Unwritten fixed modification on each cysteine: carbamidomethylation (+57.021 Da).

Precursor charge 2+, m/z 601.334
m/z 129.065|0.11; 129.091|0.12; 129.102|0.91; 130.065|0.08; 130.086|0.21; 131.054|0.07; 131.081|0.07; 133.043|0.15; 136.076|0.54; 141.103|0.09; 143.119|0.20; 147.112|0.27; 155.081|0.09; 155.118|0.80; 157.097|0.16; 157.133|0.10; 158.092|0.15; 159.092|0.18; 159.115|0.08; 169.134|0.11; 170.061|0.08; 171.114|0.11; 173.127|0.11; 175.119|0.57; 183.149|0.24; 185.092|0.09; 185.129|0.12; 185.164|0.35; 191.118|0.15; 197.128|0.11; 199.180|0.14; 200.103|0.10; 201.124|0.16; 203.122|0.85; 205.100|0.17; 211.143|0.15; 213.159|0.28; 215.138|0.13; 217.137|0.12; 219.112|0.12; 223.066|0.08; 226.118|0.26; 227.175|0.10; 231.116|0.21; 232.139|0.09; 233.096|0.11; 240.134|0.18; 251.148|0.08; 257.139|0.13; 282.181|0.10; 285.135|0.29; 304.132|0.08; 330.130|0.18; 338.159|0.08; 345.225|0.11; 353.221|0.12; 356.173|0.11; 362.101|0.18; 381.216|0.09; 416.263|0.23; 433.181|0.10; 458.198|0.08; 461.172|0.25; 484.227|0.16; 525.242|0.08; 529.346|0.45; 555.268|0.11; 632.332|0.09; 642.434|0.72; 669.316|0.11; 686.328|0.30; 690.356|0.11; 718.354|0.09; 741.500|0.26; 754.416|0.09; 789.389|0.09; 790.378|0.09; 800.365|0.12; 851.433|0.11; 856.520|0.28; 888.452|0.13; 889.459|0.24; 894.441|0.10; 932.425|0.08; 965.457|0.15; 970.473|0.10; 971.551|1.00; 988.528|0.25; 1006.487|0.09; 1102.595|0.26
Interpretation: VMDDVLLAGLR
Confidence in the match: almost certain
Matched intensity: 33%; Bond coverage: 9 of 10; From protein: Glutamate/aspartate transport protein (ABC superfamily, peri_bind) high affinity periplasmic solute-binding protein (gltI, Q1LEI1); Protein positions: 205-215; Taxon: Cupriavidus metallidurans; Neutral mass: 1200.653 Da; Order not fixed by the main ion series: G9-L10
Marked peaks: y9 at 971.551; a2 at 203.122; y6 at 642.434; y1 at 175.119; y5 at 529.346; y8 at 856.520; y10 at 1102.595; y7 at 741.500; b4 at 461.172; y4 at 416.263; b2 at 231.116; int DDV at 330.130; int MDD at 362.101; y1-NH3 at 158.092; y3 at 345.225

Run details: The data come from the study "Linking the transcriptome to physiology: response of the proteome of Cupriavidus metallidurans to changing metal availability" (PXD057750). The sample comes from Cupriavidus metallidurans CH34. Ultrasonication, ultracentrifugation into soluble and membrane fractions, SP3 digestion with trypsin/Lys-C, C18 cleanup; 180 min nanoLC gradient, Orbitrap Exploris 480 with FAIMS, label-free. Recorded for this sample: medium: Tris-buffered mineral salt medium with sodium gluconate. Enzyme used for proteolysis: trypsin. Which instrument and fragmentation? Orbitrap Exploris 480 and HCD.